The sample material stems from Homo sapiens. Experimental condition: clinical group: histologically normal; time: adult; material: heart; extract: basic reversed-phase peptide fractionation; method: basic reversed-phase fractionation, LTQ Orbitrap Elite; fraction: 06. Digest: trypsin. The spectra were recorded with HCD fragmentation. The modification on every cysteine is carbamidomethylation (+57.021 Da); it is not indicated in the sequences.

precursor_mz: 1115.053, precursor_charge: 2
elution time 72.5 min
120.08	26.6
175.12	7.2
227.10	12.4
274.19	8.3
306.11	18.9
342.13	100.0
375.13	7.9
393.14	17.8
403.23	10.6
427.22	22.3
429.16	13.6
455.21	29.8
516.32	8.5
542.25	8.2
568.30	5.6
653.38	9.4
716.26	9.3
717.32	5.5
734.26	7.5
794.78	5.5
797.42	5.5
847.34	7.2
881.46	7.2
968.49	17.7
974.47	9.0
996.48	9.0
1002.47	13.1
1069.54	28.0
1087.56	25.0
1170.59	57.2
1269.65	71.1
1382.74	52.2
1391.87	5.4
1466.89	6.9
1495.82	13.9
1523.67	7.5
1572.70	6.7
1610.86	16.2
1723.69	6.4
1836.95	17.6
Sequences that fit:
  (carb)-DFSPEDIIVTTSNNHIEVR, 0.90
Modifications: carbamylation on the N-terminus; Source protein: Heat shock protein beta-7 (HSPB7, Q9UBY9); Residues: 90-108; Taxon: Homo sapiens; Precursor neutral mass: 2228.091 Da; Residues whose order the peaks leave open: D1-F2, P4-E5
Interpreted peaks: 175.12 [y1 +R]; 274.19 [y2 +V]; 403.23 [y3 +E]; 516.32 [y4 +I]; 653.38 [y5 +H]; 881.46 [y7 +NN]; 968.49 [y8 +S]; 1069.54 [y9 +T]; 1170.59 [y10 +T]; 1269.65 [y11 +V]; 1382.74 [y12 +I]; 1495.82 [y13 +I]; 1610.86 [y14 +D]; 1836.95 [y16 +PE]; 306.11 [b2 +(carb)-DF]; 393.14 [b3 +S]; 734.26 [b6 +PED]; 847.34 [b7 +I]; 797.42 [y14-NH3^2]; 375.13 [b3-H2O]; 716.26 [b6-H2O]; 227.10 [internal PE]; 342.13 [internal PED]; 429.16 [internal SPED]; 455.21 [internal PEDI]; 568.30 [internal PEDII]; 120.08 [F immonium]